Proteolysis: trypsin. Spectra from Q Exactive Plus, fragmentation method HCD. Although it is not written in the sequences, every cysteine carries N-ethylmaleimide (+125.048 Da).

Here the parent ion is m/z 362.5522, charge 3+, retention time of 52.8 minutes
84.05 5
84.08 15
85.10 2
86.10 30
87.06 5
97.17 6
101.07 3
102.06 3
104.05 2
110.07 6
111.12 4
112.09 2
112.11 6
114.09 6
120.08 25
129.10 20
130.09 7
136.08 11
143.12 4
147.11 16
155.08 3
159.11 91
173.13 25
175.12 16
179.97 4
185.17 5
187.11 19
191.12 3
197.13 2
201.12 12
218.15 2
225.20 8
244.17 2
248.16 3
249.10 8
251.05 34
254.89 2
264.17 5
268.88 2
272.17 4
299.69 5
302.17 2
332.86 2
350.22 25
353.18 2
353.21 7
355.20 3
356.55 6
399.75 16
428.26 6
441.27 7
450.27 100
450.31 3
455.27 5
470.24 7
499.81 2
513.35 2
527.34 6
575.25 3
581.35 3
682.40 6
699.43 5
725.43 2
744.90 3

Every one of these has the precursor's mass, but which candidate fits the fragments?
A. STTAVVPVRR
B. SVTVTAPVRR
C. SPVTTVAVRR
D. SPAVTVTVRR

B

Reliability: 99%
Explained peaks:
112.09,imm. R-NH3
159.11,a2
173.13,VT-CO internal
175.12,y1
187.11,b2
197.13,PV internal
201.12,VT internal
264.17,y4²⁺
299.69,y5²⁺
302.17,TVT internal
350.22,y6²⁺
356.55,p-H2O³⁺
399.75,y7²⁺
441.27,y8-H2O²⁺
450.27,y8²⁺
499.81,y9²⁺
527.34,y4
581.35,y5-NH3
682.40,y6-NH3
699.43,y6